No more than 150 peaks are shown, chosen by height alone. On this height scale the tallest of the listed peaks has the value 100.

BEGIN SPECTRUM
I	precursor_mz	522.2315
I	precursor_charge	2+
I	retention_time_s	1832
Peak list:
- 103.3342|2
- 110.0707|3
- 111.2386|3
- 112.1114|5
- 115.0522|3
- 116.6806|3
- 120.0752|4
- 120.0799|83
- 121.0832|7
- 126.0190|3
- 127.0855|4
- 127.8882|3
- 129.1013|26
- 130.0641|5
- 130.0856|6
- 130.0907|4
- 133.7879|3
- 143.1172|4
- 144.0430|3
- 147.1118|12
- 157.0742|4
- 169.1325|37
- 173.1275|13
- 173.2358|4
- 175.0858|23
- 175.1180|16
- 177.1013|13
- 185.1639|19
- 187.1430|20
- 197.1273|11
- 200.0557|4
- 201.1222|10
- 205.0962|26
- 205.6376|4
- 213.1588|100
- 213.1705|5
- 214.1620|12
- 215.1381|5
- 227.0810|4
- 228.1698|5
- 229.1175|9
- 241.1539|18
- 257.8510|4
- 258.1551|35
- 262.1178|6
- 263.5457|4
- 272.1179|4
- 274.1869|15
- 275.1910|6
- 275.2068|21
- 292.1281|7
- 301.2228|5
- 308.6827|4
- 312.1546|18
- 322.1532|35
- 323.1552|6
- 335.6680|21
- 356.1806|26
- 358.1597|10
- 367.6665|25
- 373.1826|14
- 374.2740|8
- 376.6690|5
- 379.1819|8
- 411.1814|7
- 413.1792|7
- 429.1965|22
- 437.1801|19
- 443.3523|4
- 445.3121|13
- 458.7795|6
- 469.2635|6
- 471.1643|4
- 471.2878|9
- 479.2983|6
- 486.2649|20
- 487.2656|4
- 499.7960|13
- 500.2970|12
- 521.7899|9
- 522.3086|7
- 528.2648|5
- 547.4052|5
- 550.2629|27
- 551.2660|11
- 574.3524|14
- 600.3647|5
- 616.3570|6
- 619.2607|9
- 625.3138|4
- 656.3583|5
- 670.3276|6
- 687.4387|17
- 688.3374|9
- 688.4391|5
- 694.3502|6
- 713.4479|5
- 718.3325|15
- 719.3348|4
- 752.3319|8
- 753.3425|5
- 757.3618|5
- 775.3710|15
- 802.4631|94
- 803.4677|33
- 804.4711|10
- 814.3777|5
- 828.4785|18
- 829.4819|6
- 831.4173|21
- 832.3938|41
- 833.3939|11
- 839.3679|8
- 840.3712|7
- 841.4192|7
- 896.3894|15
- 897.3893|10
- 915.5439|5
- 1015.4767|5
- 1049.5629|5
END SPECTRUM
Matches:
1) FGSW[+15.9949]LDM[+15.9949]R [90%]
Modifications: oxidation on W4 and oxidation on M7 | Calculated mass: 1042.4542 Da | Matched intensity: 32% | Bonds covered: 7 of 7 | From protein: SprB (sprB, A1E5U5) | Protein's organism: Flavobacterium johnsoniae | Precursor neutral mass: 1042.448 Da | Residues whose order the peaks leave open: none
What each peak is: y1 (175.1180), y2 (322.1532), y3 (437.1801), y4 (550.2629), y5 (752.3319), y5^2 (376.6690), y6 (839.3679), y7 (896.3894), b2 (205.0962), b3 (292.1281), y2-CH4SO (258.1551), y3-CH4SO (373.1826), y4-CH4SO (486.2649), y5-CH4SO (688.3374), y5-H2O^2 (367.6665), y6-CH4SO (775.3710), y6-H2O^2 (411.1814), y7-CH4SO (832.3938), a2 (177.1013), F immonium (120.0799), F immonium 13C (121.0832), y2 13C (323.1552), y4-CH4SO 13C (487.2656), y4 13C (551.2660), y7-CH4SO 13C (833.3939), y6 13C (840.3712), y7 13C (897.3893)

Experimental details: The sample derives from Flavobacterium johnsoniae UW101. Sample details: strain: UW101; material: soluble fraction; extract: SDS-PAGE gel bands, trypsin digest. Proteolysis was carried out with trypsin. The peptides were measured on Orbitrap Fusion Lumos.